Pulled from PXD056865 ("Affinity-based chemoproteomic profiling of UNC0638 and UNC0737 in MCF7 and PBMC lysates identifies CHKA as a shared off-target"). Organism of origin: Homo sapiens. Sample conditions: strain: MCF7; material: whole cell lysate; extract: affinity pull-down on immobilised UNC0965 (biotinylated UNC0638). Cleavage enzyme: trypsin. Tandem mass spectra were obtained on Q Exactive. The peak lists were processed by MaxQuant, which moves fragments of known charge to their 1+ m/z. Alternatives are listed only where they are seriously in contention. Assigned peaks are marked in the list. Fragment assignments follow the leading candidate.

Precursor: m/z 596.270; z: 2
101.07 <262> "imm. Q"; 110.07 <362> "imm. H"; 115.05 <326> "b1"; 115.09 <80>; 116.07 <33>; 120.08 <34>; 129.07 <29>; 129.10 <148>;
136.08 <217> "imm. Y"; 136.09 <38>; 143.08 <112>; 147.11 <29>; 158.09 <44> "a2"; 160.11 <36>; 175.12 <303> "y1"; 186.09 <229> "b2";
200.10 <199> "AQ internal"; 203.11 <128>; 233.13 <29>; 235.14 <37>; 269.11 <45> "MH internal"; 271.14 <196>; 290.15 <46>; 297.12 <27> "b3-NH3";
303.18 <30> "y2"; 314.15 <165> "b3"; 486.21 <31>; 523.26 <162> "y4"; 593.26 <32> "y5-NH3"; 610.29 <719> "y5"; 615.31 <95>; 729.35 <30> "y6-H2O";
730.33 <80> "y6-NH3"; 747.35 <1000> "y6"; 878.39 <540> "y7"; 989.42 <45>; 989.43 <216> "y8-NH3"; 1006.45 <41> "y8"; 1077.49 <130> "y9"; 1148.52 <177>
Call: (carb)-AAQMHSGYQR
Conf.: very likely
Modifications: carbamylation on the N-terminus
Theoretical neutral mass: 1190.5251 Da
Protein match: RNA-binding protein 14 (RBM14, Q96PK6)
Residues: 658-667
Observed mass: 1190.525 Da
Residues whose order the peaks leave open: G7-Y8